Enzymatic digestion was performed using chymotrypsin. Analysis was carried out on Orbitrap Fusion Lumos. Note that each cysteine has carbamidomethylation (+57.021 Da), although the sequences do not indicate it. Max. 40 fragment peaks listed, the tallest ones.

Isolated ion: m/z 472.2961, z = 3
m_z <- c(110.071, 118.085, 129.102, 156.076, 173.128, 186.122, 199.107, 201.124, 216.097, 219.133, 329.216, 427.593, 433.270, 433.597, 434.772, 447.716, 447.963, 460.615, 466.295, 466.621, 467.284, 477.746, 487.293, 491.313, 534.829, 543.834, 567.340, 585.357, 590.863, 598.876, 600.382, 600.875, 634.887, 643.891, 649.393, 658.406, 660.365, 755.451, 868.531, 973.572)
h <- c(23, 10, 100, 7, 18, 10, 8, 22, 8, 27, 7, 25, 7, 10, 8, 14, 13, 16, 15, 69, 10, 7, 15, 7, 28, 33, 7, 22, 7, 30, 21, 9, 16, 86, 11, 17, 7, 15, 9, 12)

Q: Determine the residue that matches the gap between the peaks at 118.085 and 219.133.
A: A gap of 101.048 fits threonine (T), residue mass 101.048.

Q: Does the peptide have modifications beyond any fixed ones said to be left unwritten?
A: No modification to report.

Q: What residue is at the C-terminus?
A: It is valine (V).

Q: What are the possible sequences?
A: KSLIGKKGQQKTV (prob. 0.99)

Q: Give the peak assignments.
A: y1 118.085; internal GK 186.122; b2-NH3 199.107; y2-H2O 201.124; y2 219.133; b3 329.216; parent-H2O^3 466.295; parent-NH3^3 466.621; y9^2 487.293; b10^2 534.829; y10^2 543.834; b11^2 598.876; y11^2 600.382; y12-H2O^2 634.887; y12^2 643.891; b12^2 649.393; y6 660.365; y9 973.572

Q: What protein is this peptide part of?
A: Histone H2A.Z (H2AZ1, P0C0S5), residues 116 to 128.

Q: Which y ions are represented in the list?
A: y1, y2, y6, y9, y10, y11 and y12.

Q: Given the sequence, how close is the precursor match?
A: The error is -0.2 ppm relative to the theoretical m/z of 472.2962.